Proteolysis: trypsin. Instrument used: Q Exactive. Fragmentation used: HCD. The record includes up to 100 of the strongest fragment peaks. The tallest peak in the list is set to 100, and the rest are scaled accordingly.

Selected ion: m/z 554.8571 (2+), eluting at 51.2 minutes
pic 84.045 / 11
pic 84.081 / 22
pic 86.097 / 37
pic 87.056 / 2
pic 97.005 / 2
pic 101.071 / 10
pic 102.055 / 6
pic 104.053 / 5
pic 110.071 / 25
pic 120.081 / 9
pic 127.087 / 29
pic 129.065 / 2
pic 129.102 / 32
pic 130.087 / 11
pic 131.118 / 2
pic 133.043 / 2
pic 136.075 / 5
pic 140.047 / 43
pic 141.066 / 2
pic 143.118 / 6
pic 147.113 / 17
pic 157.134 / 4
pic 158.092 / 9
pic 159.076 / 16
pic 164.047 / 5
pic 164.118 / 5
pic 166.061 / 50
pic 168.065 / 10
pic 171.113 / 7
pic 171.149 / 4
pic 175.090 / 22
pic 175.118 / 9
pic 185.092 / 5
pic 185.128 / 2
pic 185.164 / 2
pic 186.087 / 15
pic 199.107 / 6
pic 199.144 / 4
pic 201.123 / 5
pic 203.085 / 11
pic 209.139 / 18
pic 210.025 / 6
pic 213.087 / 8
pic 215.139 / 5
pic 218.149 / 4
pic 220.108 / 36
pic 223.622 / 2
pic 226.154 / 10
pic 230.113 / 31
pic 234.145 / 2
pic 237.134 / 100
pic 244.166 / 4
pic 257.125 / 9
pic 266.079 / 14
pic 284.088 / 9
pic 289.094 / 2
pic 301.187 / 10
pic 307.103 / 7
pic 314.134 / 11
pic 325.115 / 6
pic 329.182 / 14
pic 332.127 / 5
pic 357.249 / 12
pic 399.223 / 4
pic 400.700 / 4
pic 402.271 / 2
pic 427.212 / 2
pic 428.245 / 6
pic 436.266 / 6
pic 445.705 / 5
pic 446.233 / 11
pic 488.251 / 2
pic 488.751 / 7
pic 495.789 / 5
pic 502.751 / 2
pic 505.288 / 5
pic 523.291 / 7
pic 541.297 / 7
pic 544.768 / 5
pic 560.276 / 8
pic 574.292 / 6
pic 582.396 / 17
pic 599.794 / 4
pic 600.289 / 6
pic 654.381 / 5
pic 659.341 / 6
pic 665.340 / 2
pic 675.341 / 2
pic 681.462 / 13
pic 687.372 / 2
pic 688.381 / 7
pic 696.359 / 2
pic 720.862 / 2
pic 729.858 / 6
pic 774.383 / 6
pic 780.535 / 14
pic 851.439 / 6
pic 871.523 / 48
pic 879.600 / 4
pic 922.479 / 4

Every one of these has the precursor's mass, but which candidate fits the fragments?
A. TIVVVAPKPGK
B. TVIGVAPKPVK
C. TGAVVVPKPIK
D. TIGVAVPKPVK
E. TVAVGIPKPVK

TGAVVVPKPIK, listed as C. Series b and y, matched ions: 3 for A, 2 for B, 10 for C, 2 for D and 4 for E.

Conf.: very high
Peak annotations: 84.081 imm. K-NH3, 86.097 imm. L/I, 129.102 y1-H2O, 130.087 y1-NH3, 141.066 b2-H2O, 147.113 y1, 159.076 b2, 230.113 b3, 301.187 a4, 329.182 b4, 357.249 y3, 428.245 b5, 582.396 y5, 681.462 y6, 780.535 y7, 879.600 y8